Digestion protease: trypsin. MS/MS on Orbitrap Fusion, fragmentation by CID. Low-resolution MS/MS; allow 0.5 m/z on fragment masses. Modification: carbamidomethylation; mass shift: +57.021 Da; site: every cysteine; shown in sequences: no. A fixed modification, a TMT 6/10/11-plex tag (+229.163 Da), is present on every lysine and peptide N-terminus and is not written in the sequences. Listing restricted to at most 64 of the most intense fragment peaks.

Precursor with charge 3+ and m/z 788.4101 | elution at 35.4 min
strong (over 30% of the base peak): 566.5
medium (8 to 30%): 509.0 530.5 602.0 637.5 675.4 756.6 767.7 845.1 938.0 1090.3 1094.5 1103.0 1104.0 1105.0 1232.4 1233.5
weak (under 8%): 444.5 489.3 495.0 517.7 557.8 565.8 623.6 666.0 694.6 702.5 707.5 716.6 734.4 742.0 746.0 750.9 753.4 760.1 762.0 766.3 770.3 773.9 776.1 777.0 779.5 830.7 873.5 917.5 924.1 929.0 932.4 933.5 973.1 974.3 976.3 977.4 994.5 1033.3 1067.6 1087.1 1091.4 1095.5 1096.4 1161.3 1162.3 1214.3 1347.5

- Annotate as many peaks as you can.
  489.3 -> y4; 675.4 -> y6; 932.4 -> y9; 1090.3 -> y11; 1232.4 -> y13; 1347.5 -> y14; 917.5 -> y16²⁺; 509.0 -> b5²⁺; 566.5 -> b6²⁺; 602.0 -> b7²⁺; 637.5 -> b8²⁺; 873.5 -> b14²⁺; 938.0 -> b15²⁺; 994.5 -> b16²⁺; 770.3 -> y7-H2O; 845.1 -> b13²⁺ or y8; 933.5 -> y9 M+1; 1091.4 -> y11 M+1; 1233.5 -> y13 M+1

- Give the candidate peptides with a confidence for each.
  {"GNEKEDAAGTSGLGELNSR": "99%"}

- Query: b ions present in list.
  b5, b6, b7, b8, b14, b15 and b16.

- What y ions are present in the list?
  y4, y6, y9, y11, y13, y14 and y16.